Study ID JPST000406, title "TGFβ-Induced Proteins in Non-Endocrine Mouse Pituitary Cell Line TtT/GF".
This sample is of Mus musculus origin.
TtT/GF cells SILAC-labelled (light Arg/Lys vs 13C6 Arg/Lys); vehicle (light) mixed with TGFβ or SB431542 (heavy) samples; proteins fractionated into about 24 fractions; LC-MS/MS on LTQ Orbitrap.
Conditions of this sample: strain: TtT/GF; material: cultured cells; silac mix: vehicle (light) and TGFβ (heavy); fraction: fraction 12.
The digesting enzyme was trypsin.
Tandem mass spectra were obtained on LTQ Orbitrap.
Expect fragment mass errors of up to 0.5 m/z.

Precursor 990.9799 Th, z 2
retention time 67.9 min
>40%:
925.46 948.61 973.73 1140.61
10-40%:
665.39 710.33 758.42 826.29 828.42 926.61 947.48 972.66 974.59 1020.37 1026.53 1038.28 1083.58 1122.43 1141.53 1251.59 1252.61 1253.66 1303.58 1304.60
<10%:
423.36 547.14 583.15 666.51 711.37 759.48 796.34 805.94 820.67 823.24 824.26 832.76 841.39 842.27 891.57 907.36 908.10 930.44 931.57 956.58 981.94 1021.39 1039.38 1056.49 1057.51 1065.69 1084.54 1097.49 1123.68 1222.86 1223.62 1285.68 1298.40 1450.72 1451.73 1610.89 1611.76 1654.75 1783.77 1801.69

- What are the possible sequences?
  LSVAC[Carbamidomethyl]FYGGTPYGGQIER[Label:13C(6)] 99%

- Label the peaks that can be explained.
  423.36 = y3 | 665.39 = y6 | 828.42 = y7 | 925.46 = y8 | 1026.53 = y9 | 1083.58 = y10 | 1140.61 = y11 | 1303.58 = y12 | 1450.72 = y13 | 805.94 = y14^2 | 841.39 = b7 | 1056.49 = b10 | 1065.69 = y10-H2O | 1285.68 = y12-H2O | 823.24 = b7-H2O | 1654.75 = b16-NH3 | 1783.77 = b17-NH3 | 981.94 = parent-H2O^2 | 666.51 = y6+i | 842.27 = b7+i | 926.61 = y8+i | 1084.54 = y10+i | 1141.53 = y11+i | 1304.60 = y12+i | 1451.73 = y13+i

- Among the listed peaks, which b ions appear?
  b7 and b10.

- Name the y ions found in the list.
  y3, y6, y7, y8, y9, y10, y11, y12, y13 and y14.

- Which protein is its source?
  Nucleolar RNA helicase 2 (Ddx21, Q9JIK5), residues 359 to 376.